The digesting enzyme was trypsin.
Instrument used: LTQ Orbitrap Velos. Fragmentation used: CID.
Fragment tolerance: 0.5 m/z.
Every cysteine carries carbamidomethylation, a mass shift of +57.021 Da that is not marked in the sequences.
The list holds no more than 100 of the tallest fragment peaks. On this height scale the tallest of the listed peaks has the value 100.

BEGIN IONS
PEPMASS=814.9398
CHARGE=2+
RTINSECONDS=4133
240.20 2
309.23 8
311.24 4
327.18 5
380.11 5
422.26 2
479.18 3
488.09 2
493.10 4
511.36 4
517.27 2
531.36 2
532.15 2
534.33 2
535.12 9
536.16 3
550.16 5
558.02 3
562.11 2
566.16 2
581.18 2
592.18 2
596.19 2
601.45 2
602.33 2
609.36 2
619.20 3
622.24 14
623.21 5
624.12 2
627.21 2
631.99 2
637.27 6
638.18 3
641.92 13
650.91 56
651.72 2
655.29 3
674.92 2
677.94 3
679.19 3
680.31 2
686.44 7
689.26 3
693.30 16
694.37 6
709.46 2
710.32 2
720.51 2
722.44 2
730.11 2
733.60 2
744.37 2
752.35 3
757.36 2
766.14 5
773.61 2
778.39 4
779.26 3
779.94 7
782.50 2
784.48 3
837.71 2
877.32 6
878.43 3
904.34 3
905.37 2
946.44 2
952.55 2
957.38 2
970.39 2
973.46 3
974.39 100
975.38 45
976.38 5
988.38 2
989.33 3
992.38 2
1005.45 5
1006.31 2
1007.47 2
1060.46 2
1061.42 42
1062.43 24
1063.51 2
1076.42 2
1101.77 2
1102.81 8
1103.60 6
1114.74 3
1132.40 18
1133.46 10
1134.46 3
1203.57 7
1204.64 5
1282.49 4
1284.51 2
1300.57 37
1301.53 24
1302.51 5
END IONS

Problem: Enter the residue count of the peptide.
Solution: 18 amino acid residues.

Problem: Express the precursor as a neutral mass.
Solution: From (m/z − 1.00728) × 2 we get 1627.865 Da.

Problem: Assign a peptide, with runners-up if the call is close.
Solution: LGSAPAASPALASPEGPK[Label:13C(6)15N(2)] (99%)

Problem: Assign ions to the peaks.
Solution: y10 (974.39) | y14²⁺ (650.91) | y10 isotope (975.38) | y11 (1061.42) | y14 (1300.57) | y14 isotope (1301.53) | y11 isotope (1062.43) | y12 (1132.40) | y7 (693.30) | y6 (622.24) | y14-H2O²⁺ (641.92) | y12 isotope (1133.46) | y5 (535.12) | y3 (309.23) | y13 (1203.57) | y9 (877.32) | y7 isotope (694.37) | b8-H2O (637.27) | b7-H2O (550.16) | y6 isotope (623.21) | y13 isotope (1204.64) | y14-H2O (1282.49) | y9 isotope (878.43) | b8 (655.29) | y5 isotope (536.16) | b6-H2O (479.18) | b12-H2O (989.33) | b8-H2O isotope (638.18) | b9 (752.35) | a8 (627.21) | y10-NH3 (957.38) | b13-H2O (1076.42)

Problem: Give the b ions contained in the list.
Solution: b8 and b9.

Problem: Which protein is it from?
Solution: Coiled-coil domain-containing protein 9B (CCDC9B, Q6ZUT6), residues 380 to 397.

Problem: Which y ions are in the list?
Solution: y3, y5, y6, y7, y9, y10, y11, y12, y13 and y14.

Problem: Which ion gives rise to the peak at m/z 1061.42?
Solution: The signal at m/z 1061.42 corresponds to y11, namely the last 11 residues (SPALASPEGPK), charge 1+.